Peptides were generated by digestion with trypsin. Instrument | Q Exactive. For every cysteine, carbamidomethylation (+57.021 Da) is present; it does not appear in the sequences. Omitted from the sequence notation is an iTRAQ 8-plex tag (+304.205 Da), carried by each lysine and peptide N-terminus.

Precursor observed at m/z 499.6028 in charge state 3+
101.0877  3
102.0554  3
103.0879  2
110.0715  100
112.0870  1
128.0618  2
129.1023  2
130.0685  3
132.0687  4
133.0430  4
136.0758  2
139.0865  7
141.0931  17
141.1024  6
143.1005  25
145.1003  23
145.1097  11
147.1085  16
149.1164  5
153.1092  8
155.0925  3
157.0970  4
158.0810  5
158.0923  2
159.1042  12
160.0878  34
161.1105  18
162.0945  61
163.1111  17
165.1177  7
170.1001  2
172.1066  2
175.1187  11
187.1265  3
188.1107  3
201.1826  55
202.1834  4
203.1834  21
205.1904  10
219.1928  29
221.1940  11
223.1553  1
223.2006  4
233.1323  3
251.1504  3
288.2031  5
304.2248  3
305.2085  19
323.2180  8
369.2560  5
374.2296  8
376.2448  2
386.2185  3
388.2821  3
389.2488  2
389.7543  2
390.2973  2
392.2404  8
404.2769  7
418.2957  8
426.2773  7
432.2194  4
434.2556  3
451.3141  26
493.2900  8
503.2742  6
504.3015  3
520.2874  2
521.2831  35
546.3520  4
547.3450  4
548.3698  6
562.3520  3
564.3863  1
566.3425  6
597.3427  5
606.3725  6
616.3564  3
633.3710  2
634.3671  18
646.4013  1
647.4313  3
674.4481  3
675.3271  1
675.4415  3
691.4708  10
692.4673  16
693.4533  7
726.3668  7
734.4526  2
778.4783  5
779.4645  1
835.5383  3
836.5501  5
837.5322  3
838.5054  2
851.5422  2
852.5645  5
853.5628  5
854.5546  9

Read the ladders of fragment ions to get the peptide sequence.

The precursor m/z of 499.6028 at charge 3+ translates to a neutral mass of 1495.787 Da.

y series from the C-terminal end, starting value H2O + H+ (19.018):
y1 451.3141: +432.2963 = K(+304.21)
y2 566.3425: +115.0284 = D
y3 726.3668: +160.0243 = C(+57.02)
End of the y ladder to MH+: 770.43 = a gap that this step does not resolve

b-ion ladder, read starting at the N-terminus, from a single proton (1.007):
b1 392.2404: +391.2331 = S with the terminal +304.21
b2 521.2831: +129.0427 = E
b3 634.3671: +113.0840 = L/I

From b 634.3671, y 726.3668 and the neutral mass: 137.07 = H

Record: peptide SELHCDK, matched; mass 1495.791 Da, calculated. The steps do not tell L from I, so the letters chosen there are not shown by the ladders.

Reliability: firm
Peak annotations:
| m/z | ion |
|---|---|
| 102.0554 | imm(E) |
| 110.0715 | imm(H) |
| 133.0430 | imm(C(cam)) |
| 305.2085 | tag ion |
| 386.2185 | b4++ |
| 392.2404 | b1 |
| 432.2194 | y4++ |
| 451.3141 | y1 |
| 493.2900 | a2 |
| 503.2742 | b2-H2O |
| 521.2831 | b2 |
| 566.3425 | y2 |
| 606.3725 | a3 |
| 616.3564 | b3-H2O |
| 634.3671 | b3 |
| 726.3668 | y3 |